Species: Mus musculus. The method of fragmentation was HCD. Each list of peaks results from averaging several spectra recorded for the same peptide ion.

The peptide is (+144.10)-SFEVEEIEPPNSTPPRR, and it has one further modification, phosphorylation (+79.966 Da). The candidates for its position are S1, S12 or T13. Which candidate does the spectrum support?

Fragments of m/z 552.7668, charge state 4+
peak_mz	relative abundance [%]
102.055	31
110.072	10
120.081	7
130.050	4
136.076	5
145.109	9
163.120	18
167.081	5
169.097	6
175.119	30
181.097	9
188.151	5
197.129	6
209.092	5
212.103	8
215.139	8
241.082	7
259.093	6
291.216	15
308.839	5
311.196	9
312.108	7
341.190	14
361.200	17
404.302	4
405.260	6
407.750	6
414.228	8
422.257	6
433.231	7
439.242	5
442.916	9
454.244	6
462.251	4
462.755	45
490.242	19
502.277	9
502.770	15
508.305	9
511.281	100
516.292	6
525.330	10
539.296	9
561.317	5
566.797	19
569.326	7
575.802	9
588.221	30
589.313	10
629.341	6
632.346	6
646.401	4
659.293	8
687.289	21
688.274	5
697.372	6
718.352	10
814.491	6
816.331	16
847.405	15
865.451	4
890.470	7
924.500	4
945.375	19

Ion evidence (y(8)^2 at 462.755, y(9)^2 at 511.281 and b(3) at 588.221) fits S1, not S12. Agreement with y(8)^2 at 462.755, y(9)^2 at 511.281 and b(3) at 588.221 is found for S1 but not for T13. The site is S1, that is, (+144.10)-S(+79.97)FEVEEIEPPNSTPPRR.

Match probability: 99%
Peak annotations: 102.055 is imm. E | 120.081 is imm. F | 145.109 is whole tag | 175.119 is y(1) | 212.103 is internal PN | 241.082 is internal EE-18 | 259.093 is internal EE | 308.839 is y(8)^3 | 312.108 is b(1) | 341.190 is y(9)^3 | 361.200 is b(2)-98 | 414.228 is y(7)^2 | 454.244 is y(8)-17^2 | 462.755 is y(8)^2 | 490.242 is b(3)-98 | 502.277 is y(9)-18^2 | 502.770 is y(9)-17^2 | 508.305 is y(4)-17 | 511.281 is y(9)^2 | 525.330 is y(4) | 566.797 is y(10)-18^2 | 575.802 is y(10)^2 | 588.221 is b(3) | 589.313 is b(4)-98 | 632.346 is y(11)^2 | 659.293 is a(4) | 687.289 is b(4) | 718.352 is b(5)-98 | 816.331 is b(5) | 847.405 is b(6)-98 | 924.500 is y(8) | 945.375 is b(6)